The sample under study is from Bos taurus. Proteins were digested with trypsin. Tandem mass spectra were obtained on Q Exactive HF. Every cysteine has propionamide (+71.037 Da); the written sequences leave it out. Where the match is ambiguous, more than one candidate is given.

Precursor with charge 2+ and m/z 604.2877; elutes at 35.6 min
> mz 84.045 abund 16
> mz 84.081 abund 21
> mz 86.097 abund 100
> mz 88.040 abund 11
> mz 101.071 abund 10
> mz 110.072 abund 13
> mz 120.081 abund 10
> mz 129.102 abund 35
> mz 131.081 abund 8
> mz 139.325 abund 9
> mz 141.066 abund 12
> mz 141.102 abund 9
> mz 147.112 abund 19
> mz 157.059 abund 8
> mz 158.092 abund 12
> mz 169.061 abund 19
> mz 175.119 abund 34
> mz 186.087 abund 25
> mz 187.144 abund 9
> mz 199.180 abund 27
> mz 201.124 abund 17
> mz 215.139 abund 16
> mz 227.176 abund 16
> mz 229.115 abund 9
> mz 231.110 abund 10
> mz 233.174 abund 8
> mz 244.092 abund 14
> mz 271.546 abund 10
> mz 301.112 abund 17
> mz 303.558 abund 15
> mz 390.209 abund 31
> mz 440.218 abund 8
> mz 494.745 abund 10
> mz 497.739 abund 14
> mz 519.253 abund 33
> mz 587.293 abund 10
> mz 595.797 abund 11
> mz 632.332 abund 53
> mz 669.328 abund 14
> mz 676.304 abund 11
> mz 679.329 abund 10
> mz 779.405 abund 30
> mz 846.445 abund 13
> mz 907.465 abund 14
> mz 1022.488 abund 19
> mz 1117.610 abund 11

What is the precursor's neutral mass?
With 1.00728 as the proton mass, (m/z − 1.00728) × 2 = 1206.561 Da.

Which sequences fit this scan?
ANDQFLESQR (0.99)

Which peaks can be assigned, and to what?
immonium E-H2O: 84.05
immonium L/I: 86.10
immonium D: 88.04
immonium Q: 101.07
immonium F: 120.08
a2: 158.09
b2-NH3: 169.06
y1: 175.12
b2: 186.09
internal DQ: 244.09
b3: 301.11
y3: 390.21
y4: 519.25
y5: 632.33
y6: 779.41
y7: 907.47
y8: 1022.49

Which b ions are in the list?
b2 and b3.

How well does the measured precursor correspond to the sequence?
The calculated value is m/z 604.2887, and the resulting error is -1.7 ppm.